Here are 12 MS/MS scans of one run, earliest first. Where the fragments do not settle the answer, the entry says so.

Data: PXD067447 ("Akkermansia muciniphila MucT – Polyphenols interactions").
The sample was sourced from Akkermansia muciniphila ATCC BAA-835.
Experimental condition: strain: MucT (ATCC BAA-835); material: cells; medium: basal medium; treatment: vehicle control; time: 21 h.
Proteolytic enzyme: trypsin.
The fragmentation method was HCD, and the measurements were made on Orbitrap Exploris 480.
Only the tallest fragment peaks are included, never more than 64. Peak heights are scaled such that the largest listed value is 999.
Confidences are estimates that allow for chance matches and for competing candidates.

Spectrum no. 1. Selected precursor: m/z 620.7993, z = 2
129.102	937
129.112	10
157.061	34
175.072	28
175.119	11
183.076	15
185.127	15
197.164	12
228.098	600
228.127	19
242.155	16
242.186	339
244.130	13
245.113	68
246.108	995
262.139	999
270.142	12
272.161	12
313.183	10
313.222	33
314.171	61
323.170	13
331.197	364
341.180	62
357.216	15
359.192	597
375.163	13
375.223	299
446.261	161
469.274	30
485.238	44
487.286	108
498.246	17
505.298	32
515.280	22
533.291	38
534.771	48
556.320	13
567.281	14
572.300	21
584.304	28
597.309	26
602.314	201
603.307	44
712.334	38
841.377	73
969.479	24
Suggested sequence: GDVKEDVGHER (0.90)
Error: -0.3 ppm | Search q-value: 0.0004 | Source protein: Phosphomethylpyrimidine synthase (thiC, B2UN46) | Residues: 84-94
Assignments: y1 (175.119); y4 (498.246); y5 (597.309); y6 (712.334); y7 (841.377); y8 (969.479); y8 2+ (485.238); y9 2+ (534.771); a3 (244.130); imm. R (129.112)

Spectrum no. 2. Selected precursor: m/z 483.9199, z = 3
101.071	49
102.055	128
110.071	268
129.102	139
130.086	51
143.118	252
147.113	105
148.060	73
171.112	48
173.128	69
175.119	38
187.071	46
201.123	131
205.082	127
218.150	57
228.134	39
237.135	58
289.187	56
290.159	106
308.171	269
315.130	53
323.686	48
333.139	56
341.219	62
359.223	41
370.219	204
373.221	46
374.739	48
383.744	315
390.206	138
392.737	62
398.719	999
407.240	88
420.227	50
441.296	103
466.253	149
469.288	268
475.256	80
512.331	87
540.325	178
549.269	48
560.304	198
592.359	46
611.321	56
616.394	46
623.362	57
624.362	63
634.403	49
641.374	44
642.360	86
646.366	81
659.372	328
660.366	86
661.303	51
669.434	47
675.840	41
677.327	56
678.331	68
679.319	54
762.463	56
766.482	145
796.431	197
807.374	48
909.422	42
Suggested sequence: VEVDTTVKNTTDK (0.90)
Error: +1.4 ppm | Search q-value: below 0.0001 | Source protein: Glycoside hydrolase family 2 sugar binding (Amuc_0290, B2UMS6) | Residues: 358-370
Assignments: y1 (147.113); y11 2+ (611.321); y12 2+ (675.840); y1-H2O (129.102); y1-NH3 (130.086); a2 (201.123); imm. E (102.055)
Further peaks fit a co-eluting peptide: GIHVKVQGE [z=2] - y1 (148.060); b2 (171.112); y2 (205.082); b3 (308.171); y3 (333.139); b4 (407.240); y5 (560.304); b6 (634.403); y6 (659.372); b7 (762.463); y7 (796.431)

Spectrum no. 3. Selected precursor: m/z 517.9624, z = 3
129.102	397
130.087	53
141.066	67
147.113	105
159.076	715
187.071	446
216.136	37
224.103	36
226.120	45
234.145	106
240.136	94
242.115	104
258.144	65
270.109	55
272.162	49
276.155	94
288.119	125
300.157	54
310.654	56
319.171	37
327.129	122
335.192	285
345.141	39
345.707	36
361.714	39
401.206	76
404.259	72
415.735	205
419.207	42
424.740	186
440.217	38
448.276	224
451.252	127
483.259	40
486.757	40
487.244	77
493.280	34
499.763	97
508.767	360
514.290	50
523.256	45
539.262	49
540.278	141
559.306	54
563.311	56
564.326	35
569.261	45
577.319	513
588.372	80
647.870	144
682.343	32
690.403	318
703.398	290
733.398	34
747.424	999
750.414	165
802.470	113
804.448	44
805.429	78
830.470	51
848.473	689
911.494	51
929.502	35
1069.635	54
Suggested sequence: KEPQGPLVDAIKEK (0.99)
Error: -0.9 ppm | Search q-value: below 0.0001 | Source protein: Superoxide dismutase (Amuc_1592, B2ULM5) | Residues: 103-116
Assignments: y1 (147.113); y2 (276.155); y5 (588.372); y6 (703.398); y7 (802.470); y10 (1069.635); y12 2+ (647.870); b2 (258.144); b4 (483.259); b5 (540.278); b6 2+ (319.171); b7 (750.414); y1-H2O (129.102); y1-NH3 (130.087); b2-H2O (240.136); b5-NH3 (523.256); b6-NH3 2+ (310.654)
Further peaks fit a co-eluting peptide: DATGLEITSK [z=2] - b2 (187.071); y2 (234.145); b3 (288.119); y3 (335.192); b4 (345.141); y4 (448.276); y5 (577.319); y6 (690.403); y7 (747.424); y8 (848.473)

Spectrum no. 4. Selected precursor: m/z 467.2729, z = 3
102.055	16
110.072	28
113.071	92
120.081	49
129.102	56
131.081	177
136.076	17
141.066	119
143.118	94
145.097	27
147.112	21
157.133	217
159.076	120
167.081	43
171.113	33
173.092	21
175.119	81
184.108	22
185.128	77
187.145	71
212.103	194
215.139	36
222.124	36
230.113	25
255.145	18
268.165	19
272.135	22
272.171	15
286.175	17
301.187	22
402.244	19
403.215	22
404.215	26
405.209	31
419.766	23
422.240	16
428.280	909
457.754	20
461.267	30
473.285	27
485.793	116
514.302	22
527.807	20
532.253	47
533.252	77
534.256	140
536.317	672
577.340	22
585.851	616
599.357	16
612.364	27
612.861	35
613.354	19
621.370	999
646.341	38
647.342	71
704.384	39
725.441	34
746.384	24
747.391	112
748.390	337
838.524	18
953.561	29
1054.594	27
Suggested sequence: GTAVTDIRLAINR (0.99)
Error: +1.8 ppm | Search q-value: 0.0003 | Source protein: Single-stranded DNA-binding protein (Amuc_1863, B2UN66) | Residues: 25-37
Assignments: y1 (175.119); y3 (402.244); y4 (473.285); y7 2+ (428.280); y8 2+ (485.793); y9 2+ (536.317); y10 2+ (585.851); y11 2+ (621.370); b2 (159.076); b3 (230.113); b12 2+ (613.354); y2-NH3 (272.135); y6-NH3 (725.441); y7-NH3 (838.524); y7-NH3 2+ (419.766); y8-NH3 (953.561); y9-NH3 (1054.594); y9-NH3 2+ (527.807); y10-NH3 2+ (577.340); y11-H2O 2+ (612.364); y11-NH3 2+ (612.861); b2-H2O (141.066); b3-H2O (212.103); a2 (131.081); p-H2O 3+ (461.267); AV-CO internal (143.118); TA-CO internal (145.097); AV internal (171.113); TA internal (173.092)
Further peaks fit a co-eluting peptide: AITIEMPR [z=2] - b2 (185.128); y2 (272.171); b3 (286.175); y3 (403.215); y4 (532.253); y6 (746.384)

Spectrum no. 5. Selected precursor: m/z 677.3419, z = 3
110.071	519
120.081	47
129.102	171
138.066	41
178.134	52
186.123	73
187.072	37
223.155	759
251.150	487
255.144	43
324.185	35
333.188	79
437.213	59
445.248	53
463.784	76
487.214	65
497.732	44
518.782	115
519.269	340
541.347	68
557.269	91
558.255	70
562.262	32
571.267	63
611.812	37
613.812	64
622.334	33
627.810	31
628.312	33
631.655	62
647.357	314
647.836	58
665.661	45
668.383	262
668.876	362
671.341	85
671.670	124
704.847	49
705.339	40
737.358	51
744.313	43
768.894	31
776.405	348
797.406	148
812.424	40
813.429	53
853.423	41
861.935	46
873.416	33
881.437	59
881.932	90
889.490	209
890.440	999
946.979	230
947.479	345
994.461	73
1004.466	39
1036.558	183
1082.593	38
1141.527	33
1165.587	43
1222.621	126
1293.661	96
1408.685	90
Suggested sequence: HIGEGKDAGEFLEKWTRG (0.99)
Error: +1.0 ppm | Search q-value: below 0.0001 | Source protein: Tryptophan synthase alpha chain (trpA, B2ULH0) | Residues: 245-262
Assignments: y3 (333.188); y4 (519.269); y5 (647.357); y5 2+ (324.185); y6 (776.405); y7 (889.490); y7 2+ (445.248); y8 (1036.558); y8 2+ (518.782); y10 (1222.621); y10 2+ (611.812); y11 (1293.661); y12 (1408.685); y12 2+ (704.847); y13 2+ (768.894); y14 2+ (797.406); y15 2+ (861.935); y16 2+ (890.440); y17 2+ (946.979); y17 3+ (631.655); b2 (251.150); b4 (437.213); b6 (622.334); b7 (737.358); b10 (994.461); b10 2+ (497.732); b11 (1141.527); b11 2+ (571.267); b12 2+ (627.810); y16-H2O 2+ (881.437); y16-NH3 2+ (881.932); b11-H2O 2+ (562.262); a2 (223.155); p-H2O 3+ (671.341); p-NH3 3+ (671.670); GK internal (186.123); GE internal (187.072); imm. H (110.071); imm. F (120.081); b12 2+ iso1 (628.312); y17 2+ iso1 (947.479)

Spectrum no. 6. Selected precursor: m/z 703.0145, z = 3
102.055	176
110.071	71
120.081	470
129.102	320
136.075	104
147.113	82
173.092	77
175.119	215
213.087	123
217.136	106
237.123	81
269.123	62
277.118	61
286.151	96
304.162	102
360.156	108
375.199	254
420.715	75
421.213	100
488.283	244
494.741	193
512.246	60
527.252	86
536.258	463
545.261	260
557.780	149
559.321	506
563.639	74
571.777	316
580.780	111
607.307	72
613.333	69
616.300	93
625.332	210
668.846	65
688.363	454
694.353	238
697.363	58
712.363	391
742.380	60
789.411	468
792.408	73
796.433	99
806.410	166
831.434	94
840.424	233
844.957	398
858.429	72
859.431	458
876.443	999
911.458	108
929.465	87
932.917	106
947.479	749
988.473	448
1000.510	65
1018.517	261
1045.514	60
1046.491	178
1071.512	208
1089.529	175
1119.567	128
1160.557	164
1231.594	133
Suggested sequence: ERPELSFETAASTEALAER (0.98)
Error: -0.6 ppm | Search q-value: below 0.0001 | Source protein: Lipid-A-disaccharide synthase (Amuc_2052, B2UP91) | Residues: 214-232
Assignments: y1 (175.119); y2 (304.162); y3 (375.199); y4 (488.283); y5 (559.321); y6 (688.363); y7 (789.411); y8 (876.443); y9 (947.479); y10 (1018.517); y11 (1119.567); b2 (286.151); b4 (512.246); b5 (625.332); b6 (712.363); b7 (859.431); b8 (988.473); b8 2+ (494.741); b9 (1089.529); b9 2+ (545.261); b10 (1160.557); b10 2+ (580.780); b11 (1231.594); b11 2+ (616.300); y8-H2O (858.429); y9-H2O (929.465); y10-H2O (1000.510); b2-NH3 (269.123); b6-H2O (694.353); b7-H2O 2+ (421.213); b9-H2O (1071.512); b9-H2O 2+ (536.258); b10-H2O 2+ (571.777); a1 (102.055); a7 (831.434); TA internal (173.092); FE internal (277.118); imm. F (120.081)

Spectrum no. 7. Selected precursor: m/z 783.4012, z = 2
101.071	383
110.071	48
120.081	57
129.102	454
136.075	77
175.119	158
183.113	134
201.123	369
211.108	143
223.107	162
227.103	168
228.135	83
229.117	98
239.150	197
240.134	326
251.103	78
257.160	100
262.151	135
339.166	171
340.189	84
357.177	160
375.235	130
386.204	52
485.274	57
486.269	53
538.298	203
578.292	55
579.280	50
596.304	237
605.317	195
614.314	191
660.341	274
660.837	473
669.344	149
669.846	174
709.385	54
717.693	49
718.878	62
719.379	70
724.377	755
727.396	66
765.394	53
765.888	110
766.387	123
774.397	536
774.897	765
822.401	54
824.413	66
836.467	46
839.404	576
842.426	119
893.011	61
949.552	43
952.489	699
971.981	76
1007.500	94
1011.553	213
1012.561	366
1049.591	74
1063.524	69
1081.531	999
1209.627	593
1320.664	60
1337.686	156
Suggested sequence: EVQKEIDWYLSR (0.99)
Error: -0.5 ppm | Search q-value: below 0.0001 | Source protein: Aminoglycoside phosphotransferase domain-containing protein (Amuc_0030, B2UL88) | Residues: 183-194
Assignments: y1 (175.119); y2 (262.151); y3 (375.235); y4 (538.298); y5 (724.377); y6 (839.404); y7 (952.489); y8 (1081.531); y9 (1209.627); y9 2+ (605.317); y10 (1337.686); y10 2+ (669.344); y11 2+ (718.878); b2 (229.117); b3 (357.177); b4 (485.274); b5 (614.314); b6 (727.396); b7 (842.426); y8-H2O (1063.524); y10-NH3 (1320.664); y10-H2O 2+ (660.341); y10-NH3 2+ (660.837); b2-H2O (211.108); b3-H2O (339.166); b5-H2O (596.304); b6-H2O (709.385); b7-H2O (824.413); a2 (201.123); p-H2O 2+ (774.397); VQ internal (228.135); QK internal (257.160); QKE internal (386.204); imm. Q (101.071); imm. Y (136.075); y10 2+ iso1 (669.846); y11 2+ iso1 (719.379); p-H2O 2+ iso1 (774.897)

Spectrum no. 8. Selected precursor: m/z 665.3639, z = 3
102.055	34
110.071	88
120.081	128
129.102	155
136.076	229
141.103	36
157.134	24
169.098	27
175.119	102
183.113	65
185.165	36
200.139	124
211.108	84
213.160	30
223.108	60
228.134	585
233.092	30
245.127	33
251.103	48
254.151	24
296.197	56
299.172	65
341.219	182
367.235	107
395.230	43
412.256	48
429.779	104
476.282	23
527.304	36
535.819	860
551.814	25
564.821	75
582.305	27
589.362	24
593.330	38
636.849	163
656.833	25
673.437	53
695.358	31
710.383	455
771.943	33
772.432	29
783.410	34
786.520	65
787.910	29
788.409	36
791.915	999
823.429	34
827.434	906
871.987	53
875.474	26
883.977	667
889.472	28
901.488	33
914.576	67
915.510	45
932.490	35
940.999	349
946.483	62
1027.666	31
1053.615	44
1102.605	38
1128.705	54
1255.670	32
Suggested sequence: INLAYFSDPDRIITISR (0.99)
Error: +3.3 ppm | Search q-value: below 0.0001 | Source protein: histidine kinase (Amuc_0858, B2UQF6) | Residues: 15-31
Assignments: y1 (175.119); y4 (476.282); y5 (589.362); y7 2+ (429.779); y9 2+ (535.819); y10 2+ (593.330); y11 2+ (636.849); y12 2+ (710.383); y13 2+ (791.915); y14 2+ (827.434); y15 2+ (883.977); y16 2+ (940.999); b2 (228.134); b3 (341.219); b4 (412.256); y2-NH3 (245.127); y9-NH3 (1053.615); y9-NH3 2+ (527.304); y11-NH3 (1255.670); y16-NH3 2+ (932.490); b2-NH3 (211.108); b4-NH3 (395.230); a2 (200.139); NLA internal (299.172); imm. F (120.081); imm. Y (136.076)

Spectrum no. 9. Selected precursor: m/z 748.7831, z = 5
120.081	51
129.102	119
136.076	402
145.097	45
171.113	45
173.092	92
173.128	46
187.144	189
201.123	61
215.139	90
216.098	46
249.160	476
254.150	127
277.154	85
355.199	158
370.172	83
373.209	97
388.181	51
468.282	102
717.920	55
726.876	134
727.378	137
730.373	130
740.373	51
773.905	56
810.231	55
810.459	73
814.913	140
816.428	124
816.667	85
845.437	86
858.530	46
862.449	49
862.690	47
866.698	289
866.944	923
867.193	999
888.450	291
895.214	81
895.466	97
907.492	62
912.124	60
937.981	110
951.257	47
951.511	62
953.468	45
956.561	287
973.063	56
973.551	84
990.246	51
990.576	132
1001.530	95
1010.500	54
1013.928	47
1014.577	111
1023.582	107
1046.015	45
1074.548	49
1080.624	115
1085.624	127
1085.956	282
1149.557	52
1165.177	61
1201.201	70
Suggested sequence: YISDGYTLERNLPKALEYLEIARDADPESQAAK (0.60); alternatively another sequence or form (0.40)
Assignments: y3 2+ (145.097); y7 (730.373); y17 2+ (953.468); b2 (277.154); y1-H2O (129.102); y2-NH3 (201.123); a2 (249.160); imm. Y (136.076)

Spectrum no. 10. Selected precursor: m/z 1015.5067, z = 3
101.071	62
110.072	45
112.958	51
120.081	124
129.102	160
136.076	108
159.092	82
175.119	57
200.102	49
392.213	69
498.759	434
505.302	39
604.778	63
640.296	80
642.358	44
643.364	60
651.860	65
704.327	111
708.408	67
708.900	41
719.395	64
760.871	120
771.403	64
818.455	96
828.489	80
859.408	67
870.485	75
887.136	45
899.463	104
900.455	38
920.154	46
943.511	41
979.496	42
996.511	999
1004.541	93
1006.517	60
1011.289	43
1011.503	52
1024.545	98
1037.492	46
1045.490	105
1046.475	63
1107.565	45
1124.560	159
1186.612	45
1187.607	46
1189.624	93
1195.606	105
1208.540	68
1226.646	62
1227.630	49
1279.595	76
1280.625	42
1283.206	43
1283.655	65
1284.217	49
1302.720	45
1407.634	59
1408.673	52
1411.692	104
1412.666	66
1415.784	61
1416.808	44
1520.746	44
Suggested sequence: KLGSNNACAWYAQLISEAQPPQEQELR (0.90)
Error: +5.3 ppm | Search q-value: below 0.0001 | Source protein: Sel1 domain protein repeat-containing protein (Amuc_2163, B2UPU2) | Residues: 316-342
Assignments: y1 (175.119); y7 (899.463); y8 (996.511); y8 2+ (498.759); y9 (1124.560); y10 (1195.606); y12 (1411.692); b9 (859.408); b10 (1045.490); b11 (1208.540); b11 2+ (604.778); b12 (1279.595); b12 2+ (640.296); b13 (1407.634); b13 2+ (704.327); b14 (1520.746); b14 2+ (760.871); y8-NH3 (979.496); AQ internal (200.102); imm. Q (101.071); imm. Y (136.076); imm. W (159.092)
Further peaks fit a co-eluting peptide: LLKEFRVEASELPAEGAKDPGVDLFSAGQWVDVIGTSK [z=4] - y4 (392.213); y5 (505.302); y7 (719.395); y9 (1004.541); y11 (1189.624); b12 (1415.784)

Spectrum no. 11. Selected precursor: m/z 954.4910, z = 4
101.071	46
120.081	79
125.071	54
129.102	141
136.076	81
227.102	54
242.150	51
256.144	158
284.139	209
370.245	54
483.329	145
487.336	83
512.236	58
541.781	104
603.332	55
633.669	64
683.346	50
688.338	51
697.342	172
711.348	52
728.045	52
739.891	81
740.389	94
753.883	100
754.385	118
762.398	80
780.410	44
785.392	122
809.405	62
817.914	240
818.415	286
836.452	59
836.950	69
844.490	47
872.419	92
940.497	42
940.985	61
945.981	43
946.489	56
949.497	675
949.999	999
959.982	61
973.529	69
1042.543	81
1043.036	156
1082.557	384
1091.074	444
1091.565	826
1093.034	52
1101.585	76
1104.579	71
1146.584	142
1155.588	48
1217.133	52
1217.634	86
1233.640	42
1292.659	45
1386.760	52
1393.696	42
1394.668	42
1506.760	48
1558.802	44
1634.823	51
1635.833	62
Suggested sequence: KGALIKTDEGGYGCIQPWPELGDATLQEELDALRK (0.90)
Error: +2.7 ppm | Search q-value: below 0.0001 | Source protein: Enolase C-terminal domain-containing protein (Amuc_1816, B2UN23) | Residues: 24-58
Assignments: y4 (487.336); y7 (844.490); y8 (973.529); y9 (1101.585); y12 (1386.760); y14 (1558.802); y15 2+ (836.452); y17 2+ (949.497); y18 2+ (1042.543); y19 2+ (1091.074); b4 (370.245); b5 (483.329); b12 (1233.640); b14 (1393.696); b14 2+ (697.342); b15 (1506.760); b15 2+ (753.883); b16 (1634.823); b16 2+ (817.914); y1-H2O (129.102); y17-H2O 2+ (940.497); y17-NH3 2+ (940.985); y19-NH3 2+ (1082.557); y20-NH3 2+ (1146.584); b3-H2O 2+ (120.081); b14-H2O 2+ (688.338); b16-NH3 2+ (809.405); p-H2O 4+ (949.999); PE internal (227.102); IQ internal (242.150); PW-CO internal (256.144); PW internal (284.139); PELGD internal (512.236); imm. Q (101.071); imm. Y (136.076); b15 2+ iso1 (754.385); b16 2+ iso1 (818.415); y15 2+ iso1 (836.950); y18 2+ iso1 (1043.036); b16 iso1 (1635.833)

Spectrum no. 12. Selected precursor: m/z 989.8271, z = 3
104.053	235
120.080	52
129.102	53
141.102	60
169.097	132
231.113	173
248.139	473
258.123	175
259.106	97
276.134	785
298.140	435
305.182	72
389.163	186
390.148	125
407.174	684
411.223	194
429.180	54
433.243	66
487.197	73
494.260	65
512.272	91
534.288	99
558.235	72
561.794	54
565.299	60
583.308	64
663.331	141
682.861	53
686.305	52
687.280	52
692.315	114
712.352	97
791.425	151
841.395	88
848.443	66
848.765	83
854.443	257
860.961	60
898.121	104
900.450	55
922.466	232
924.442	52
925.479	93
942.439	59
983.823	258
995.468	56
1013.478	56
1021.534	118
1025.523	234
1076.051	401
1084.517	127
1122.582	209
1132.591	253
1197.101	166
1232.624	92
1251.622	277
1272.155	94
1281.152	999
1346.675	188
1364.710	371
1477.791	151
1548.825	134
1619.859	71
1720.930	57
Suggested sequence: QFMPAELTAEETAAILETVMKETGASAK (0.99)
Error: -0.7 ppm | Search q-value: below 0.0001 | Source protein: GatB/YqeY domain protein (Amuc_0067, B2ULC3) | Residues: 99-126
Assignments: y3 (305.182); y5 (433.243); y6 (534.288); y7 (663.331); y8 (791.425); y9 (922.466); y10 (1021.534); y11 (1122.582); y11 2+ (561.794); y12 (1251.622); y13 (1364.710); y13 2+ (682.861); y14 (1477.791); y15 (1548.825); y16 (1619.859); y17 (1720.930); y17 2+ (860.961); y18 2+ (925.479); y20 2+ (1025.523); y21 2+ (1076.051); y22 2+ (1132.591); y23 2+ (1197.101); y24 2+ (1232.624); y25 2+ (1281.152); y25 3+ (854.443); y26 2+ (1346.675); y26 3+ (898.121); b2 (276.134); b3 (407.174); y1-H2O (129.102); y25-H2O 2+ (1272.155); b2-H2O (258.123); b2-NH3 (259.106); b3-H2O (389.163); b3-NH3 (390.148); b4-NH3 (487.197); b5-NH3 (558.235); b6-NH3 (687.280); a2 (248.139); p-H2O 3+ (983.823); PA-CO internal (141.102); PA internal (169.097); PAE internal (298.140); PAEL internal (411.223); MPAE internal (429.180); PAELT internal (512.272); PAELTA internal (583.308); imm. M (104.053); imm. F (120.080)